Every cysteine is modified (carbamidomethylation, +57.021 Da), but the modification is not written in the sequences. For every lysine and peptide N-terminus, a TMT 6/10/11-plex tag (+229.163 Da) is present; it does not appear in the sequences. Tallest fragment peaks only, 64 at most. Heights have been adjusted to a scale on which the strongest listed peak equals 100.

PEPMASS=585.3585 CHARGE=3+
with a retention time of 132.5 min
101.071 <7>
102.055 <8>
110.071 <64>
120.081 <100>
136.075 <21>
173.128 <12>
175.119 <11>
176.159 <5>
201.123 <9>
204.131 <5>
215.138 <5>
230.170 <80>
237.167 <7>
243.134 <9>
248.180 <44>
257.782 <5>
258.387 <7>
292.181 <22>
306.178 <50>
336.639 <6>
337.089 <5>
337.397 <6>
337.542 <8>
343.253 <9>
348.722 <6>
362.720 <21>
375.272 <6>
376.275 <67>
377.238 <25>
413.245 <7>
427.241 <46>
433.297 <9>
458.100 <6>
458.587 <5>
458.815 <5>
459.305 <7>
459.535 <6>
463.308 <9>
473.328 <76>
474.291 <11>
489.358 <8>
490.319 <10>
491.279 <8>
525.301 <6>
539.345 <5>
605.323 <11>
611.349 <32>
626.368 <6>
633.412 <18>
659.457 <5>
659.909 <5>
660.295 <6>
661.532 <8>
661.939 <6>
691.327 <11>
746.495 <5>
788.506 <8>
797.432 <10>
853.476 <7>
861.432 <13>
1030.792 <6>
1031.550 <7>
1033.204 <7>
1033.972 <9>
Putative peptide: FPHLEITTLPK - 0.99
Modified residues: only the fixed ones
Intensity explained: 60%
Organism: Mus musculus
Fragment ions:
101.071 <7> = unknown
102.055 <8> = immonium E
110.071 <64> = immonium H
120.081 <100> = immonium F
136.075 <21> = unknown
173.128 <12> = unknown
175.119 <11> = unknown
176.159 <5> = unknown
201.123 <9> = unknown
204.131 <5> = unknown
215.138 <5> = int IT
230.170 <80> = intact tag
237.167 <7> = y2++
243.134 <9> = int LE
248.180 <44> = unknown
257.782 <5> = unknown
258.387 <7> = unknown
292.181 <22> = unknown
306.178 <50> = b3++
336.639 <6> = unknown
337.089 <5> = unknown
337.397 <6> = unknown
337.542 <8> = unknown
343.253 <9> = unknown
348.722 <6> = unknown
362.720 <21> = b4++
375.272 <6> = unknown
376.275 <67> = y1
377.238 <25> = b1
413.245 <7> = unknown
427.241 <46> = b5++
433.297 <9> = unknown
458.100 <6> = unknown
458.587 <5> = unknown
458.815 <5> = unknown
459.305 <7> = unknown
459.535 <6> = unknown
463.308 <9> = unknown
473.328 <76> = y2
474.291 <11> = b2
489.358 <8> = unknown
490.319 <10> = unknown
491.279 <8> = unknown
525.301 <6> = b7-H2O++
539.345 <5> = unknown
605.323 <11> = unknown
611.349 <32> = b3
626.368 <6> = unknown
633.412 <18> = unknown
659.457 <5> = unknown
659.909 <5> = unknown
660.295 <6> = unknown
661.532 <8> = unknown
661.939 <6> = unknown
691.327 <11> = unknown
746.495 <5> = unknown
788.506 <8> = y5
797.432 <10> = unknown
853.476 <7> = b5
861.432 <13> = unknown
1030.792 <6> = unknown
1031.550 <7> = unknown
1033.204 <7> = unknown
1033.972 <9> = unknown
Looks chimeric with: M(+15.99)AENLGFLGSLK, charge 3, m/z 585.33; its peaks: y2 489.36, y4 633.41, b4 691.33, y5 746.50, b6 861.43

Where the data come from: Sample organism: Mus musculus. Experimental condition: material: primary lung fibroblasts; tmt channels: control, hypoosmotic, hyperosmotic, low temperature, high temperature (duplicates) mixed in one run. The peptides come from proteins digested with trypsin. Data were collected with HCD fragmentation on Q Exactive.